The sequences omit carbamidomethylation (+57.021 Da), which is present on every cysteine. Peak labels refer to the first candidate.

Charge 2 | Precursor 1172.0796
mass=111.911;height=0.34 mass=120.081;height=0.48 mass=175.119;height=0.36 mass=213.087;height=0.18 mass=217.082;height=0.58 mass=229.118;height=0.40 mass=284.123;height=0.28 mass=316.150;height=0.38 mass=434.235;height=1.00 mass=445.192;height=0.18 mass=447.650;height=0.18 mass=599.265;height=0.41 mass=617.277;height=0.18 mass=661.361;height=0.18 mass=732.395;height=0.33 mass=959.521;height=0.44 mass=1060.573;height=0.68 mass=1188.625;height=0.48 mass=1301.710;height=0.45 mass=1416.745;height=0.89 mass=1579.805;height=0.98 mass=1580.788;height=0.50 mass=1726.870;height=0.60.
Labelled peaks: y1 +R at 175.119, y4 +GTT at 434.235, y6 +NI at 661.361, y7 +A at 732.395, y9 +NL at 959.521, y10 +T at 1060.573, y11 +Q at 1188.625, y12 +L at 1301.710, y13 +D at 1416.745, y14 +Y at 1579.805, y15 +F at 1726.870, b2 +TD at 217.082, b3 +V at 316.150, b4 +E at 445.192, b6 +TA at 617.277, b6-H2O at 599.265, internal VE at 229.118, imm F at 120.081
Leading candidate: TDVETAFYDLQTNLANIGTTR (secure)
Modifications: none
Calculated monoisotopic mass: 2342.1390 Da
Precursor error: +2.4 ppm
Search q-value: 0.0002
Precursor neutral mass: 2342.145 Da

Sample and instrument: The sample comes from Synechococcus elongatus PCC 7942 = FACHB-805. The protease used was trypsin. The peptides were measured on Q Exactive.